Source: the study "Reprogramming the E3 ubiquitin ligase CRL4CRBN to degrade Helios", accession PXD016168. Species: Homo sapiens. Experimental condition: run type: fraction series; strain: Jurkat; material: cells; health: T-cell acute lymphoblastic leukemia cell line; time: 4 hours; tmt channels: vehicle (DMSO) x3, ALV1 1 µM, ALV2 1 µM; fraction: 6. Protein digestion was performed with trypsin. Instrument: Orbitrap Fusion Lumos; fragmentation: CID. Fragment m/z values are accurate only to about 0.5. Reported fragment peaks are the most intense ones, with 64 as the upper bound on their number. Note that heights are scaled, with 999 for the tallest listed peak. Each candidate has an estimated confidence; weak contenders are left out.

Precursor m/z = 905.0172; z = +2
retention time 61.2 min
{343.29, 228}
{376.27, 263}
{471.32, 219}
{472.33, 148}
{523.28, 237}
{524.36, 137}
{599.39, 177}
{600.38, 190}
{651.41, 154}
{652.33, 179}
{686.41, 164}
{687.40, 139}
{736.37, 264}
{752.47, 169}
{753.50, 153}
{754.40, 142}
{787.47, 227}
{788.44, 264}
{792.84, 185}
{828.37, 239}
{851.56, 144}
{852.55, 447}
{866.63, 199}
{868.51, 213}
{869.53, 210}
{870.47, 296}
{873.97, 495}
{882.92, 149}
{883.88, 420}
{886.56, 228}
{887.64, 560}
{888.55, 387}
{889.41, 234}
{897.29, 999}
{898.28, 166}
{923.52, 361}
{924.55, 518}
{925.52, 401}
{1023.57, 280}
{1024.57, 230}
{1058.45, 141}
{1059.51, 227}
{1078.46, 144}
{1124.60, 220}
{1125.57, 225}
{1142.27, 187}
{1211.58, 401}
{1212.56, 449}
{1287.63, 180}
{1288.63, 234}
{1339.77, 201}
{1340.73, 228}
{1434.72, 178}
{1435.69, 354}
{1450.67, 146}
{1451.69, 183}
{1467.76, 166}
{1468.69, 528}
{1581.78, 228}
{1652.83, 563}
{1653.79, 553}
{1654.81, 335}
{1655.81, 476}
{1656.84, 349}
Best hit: [TMT6plex]-IQQSTVGNTGAFK[TMT6plex] (prob. 0.90)
Elemental formula: C74[13C]8H135N19[15N]2O24
Calculated mass: 1808.0198 Da
Precursor mass error: +0.0 ppm
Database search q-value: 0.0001
Protein match: Phosphatidylinositol 4,5-bisphosphate 3-kinase catalytic subunit gamma isoform (PIK3CG, P48736)
Precursor neutral mass: 1808.020 Da
Ion assignments: 343.29 b(1), 376.27 y(1), 471.32 b(2), 523.28 y(2), 599.39 b(3), 651.41 y(4), 686.41 b(4), 752.47 y(5), 787.47 b(5), 866.63 y(6), 868.51 b(6)-H2O, 886.56 b(6), 923.52 y(7)